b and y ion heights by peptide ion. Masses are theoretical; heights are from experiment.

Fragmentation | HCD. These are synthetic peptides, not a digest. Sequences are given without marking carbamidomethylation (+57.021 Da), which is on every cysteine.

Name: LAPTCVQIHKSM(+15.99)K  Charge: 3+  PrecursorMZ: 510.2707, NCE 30
147.113	19	y(1)
185.128	28	b(2)
381.180	7	y(3)
509.275	5	y(4)
573.792	20	y(9)++
624.315	42	y(10)++
646.334	7	y(5)
672.842	100	y(11)++
708.360	7	y(12)++
759.418	6	y(6)
887.477	5	y(7)

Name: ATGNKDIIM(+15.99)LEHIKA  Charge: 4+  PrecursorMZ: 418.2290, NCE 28
173.092	44	b(2)
218.150	52	y(2)
331.234	17	y(3)
355.713	10	y(6)++
429.231	49	y(7)++
468.293	33	y(4)
480.934	11	y(12)+++
485.773	40	y(8)++
499.941	100	y(13)+++
527.620	30	b(14)+++
533.624	92	y(14)+++
537.287	23	b(10)++
542.315	10	y(9)++
587.278	13	b(6)
597.336	30	y(5)
599.829	21	y(10)++
663.876	27	y(11)++
710.420	42	y(6)
857.455	52	y(7)

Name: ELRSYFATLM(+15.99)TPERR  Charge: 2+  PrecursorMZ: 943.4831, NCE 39
175.119	100	y(1)
243.134	4	b(2)
331.220	10	y(2)
399.235	14	b(3)
486.267	4	b(4)
557.315	14	y(4)
649.330	2	b(5)
658.363	3	y(5)
796.399	4	b(6)
856.427	3	b(14)++
867.436	7	b(7)
968.484	7	b(8)
1081.568	6	b(9)
1237.636	7	y(10)

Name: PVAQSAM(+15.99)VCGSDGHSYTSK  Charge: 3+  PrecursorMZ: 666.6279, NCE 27
147.113	11	y(1)
197.128	52	b(2)
234.145	9	y(2)
268.166	21	b(3)
335.193	13	y(3)
390.188	8	y(7)++
396.224	15	b(4)
491.217	5	y(9)++
498.256	8	y(4)
519.728	7	y(10)++
554.293	11	b(6)
585.288	18	y(5)
599.743	17	y(11)++
649.278	17	y(12)++
701.329	22	b(7)
722.347	3	y(6)
722.795	9	y(13)++
750.814	6	b(15)++
758.314	16	y(14)++
779.368	10	y(7)
800.397	16	b(8)
801.830	39	y(15)++
865.859	16	y(16)++
894.395	10	y(8)
901.378	100	y(17)++
950.912	18	y(18)++
981.427	9	y(9)
1038.449	31	y(10)
1198.479	23	y(11)
1297.548	9	y(12)
1444.583	4	y(13)

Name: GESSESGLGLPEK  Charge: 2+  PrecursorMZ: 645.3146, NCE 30
147.113	14	y(1)
187.071	34	b(2)
274.103	11	b(3)
276.155	6	y(2)
361.135	3	b(4)
373.208	100	y(3)
486.292	6	y(4)
490.178	2	b(5)
543.314	22	y(5)
656.398	6	y(6)
713.419	18	y(7)
800.451	36	y(8)
917.421	1	b(10)
929.494	13	y(9)
1016.526	14	y(10)
1103.558	18	y(11)